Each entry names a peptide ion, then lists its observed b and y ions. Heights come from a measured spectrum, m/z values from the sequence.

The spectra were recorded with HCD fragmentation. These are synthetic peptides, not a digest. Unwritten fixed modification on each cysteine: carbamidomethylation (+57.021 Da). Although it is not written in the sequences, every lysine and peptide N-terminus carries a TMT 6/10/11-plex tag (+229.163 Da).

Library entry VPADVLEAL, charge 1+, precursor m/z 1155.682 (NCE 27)
329.239	100	b1
426.291	3	b2
445.266	1	y4
497.328	12	b3
612.355	83	b4
711.424	49	b5
824.508	48	b6
827.451	71	y8
953.551	70	b7
1024.588	56	b8

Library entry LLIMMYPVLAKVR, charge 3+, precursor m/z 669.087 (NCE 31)
175.119	38	y1
274.187	3	y2
343.254	51	b1
351.745	5	y4++
408.287	8	y5++
456.338	37	b2
506.347	100	y7++
569.422	36	b3
587.879	36	y8++
631.445	7	y3
653.399	22	y9++
700.463	69	b4
702.482	23	y4
718.920	48	y10++
775.462	42	y11++
815.566	19	y5
831.503	73	b5
832.004	55	y12++
866.537	11	b11++
914.635	7	y6
916.071	23	b12++
994.567	44	b6
1011.688	58	y7
1174.751	7	y8
1305.791	5	y9
1436.832	5	y10

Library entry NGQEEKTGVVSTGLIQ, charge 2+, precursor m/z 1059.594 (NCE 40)
147.076	49	y1
260.160	24	y2
344.213	38	b1
373.245	5	y3
401.235	17	b2
430.266	3	y4
529.293	23	b3
651.856	99	b8++
658.336	30	b4
701.391	100	b9++
750.925	70	b10++
787.378	26	b5
794.441	37	b11++
816.483	3	y8
844.965	19	b12++
859.480	10	y14++
873.475	45	b13++
930.017	6	b14++
1144.636	11	b6
1302.705	12	b8
1401.774	7	b9

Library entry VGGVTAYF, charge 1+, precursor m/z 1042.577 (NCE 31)
329.150	4	y2
329.239	39	b1
386.260	17	b2
443.282	47	b3
542.350	74	b4
643.398	86	b5
714.435	100	b6
877.498	55	b7

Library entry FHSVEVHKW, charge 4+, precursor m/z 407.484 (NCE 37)
205.097	6	y1
257.652	42	b2++
301.168	49	b3++
350.211	24	y3++
350.703	31	b4++
377.239	87	b1
415.224	62	b5++
464.758	7	b6++
514.298	38	b2
562.355	100	y2
601.330	32	b3
699.414	33	y3
700.398	20	b4
798.482	8	y4
829.441	41	b5
927.525	5	y5
928.509	8	b6

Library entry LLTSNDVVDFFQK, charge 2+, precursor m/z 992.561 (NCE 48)
343.254	100	b1
376.276	25	y1
456.338	35	b2
504.334	8	y2
557.386	12	b3
644.418	4	b4
651.403	4	y3
758.461	4	b5
798.471	4	y4
873.488	23	b6
913.498	1	y5
972.556	3	b7
1186.652	2	b9

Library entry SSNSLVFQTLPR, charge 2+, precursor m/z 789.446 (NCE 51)
175.119	46	y1
272.172	30	y2
317.202	22	b1
385.256	6	y3
404.234	18	b2
486.303	3	y4
518.277	44	b3
605.309	100	b4
614.362	2	y5
718.393	57	b5
761.430	2	y6
817.462	19	b6
860.499	1	y7
964.530	2	b7

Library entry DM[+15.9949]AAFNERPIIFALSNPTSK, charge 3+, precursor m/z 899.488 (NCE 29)
331.208	12	y4++
345.197	38	b1
376.276	50	y1
463.308	38	y2
564.355	12	y3
590.785	25	b8++
661.408	100	y4
775.451	38	y5
837.001	25	y13++
861.448	25	b13++
862.483	50	y6
917.990	25	b14++
961.506	12	b15++
975.567	12	y7
1018.527	38	b16++
1046.604	12	y8
1067.597	25	y17++
1103.115	38	y18++
1176.633	12	y19++
1193.673	12	y9
1516.894	25	y12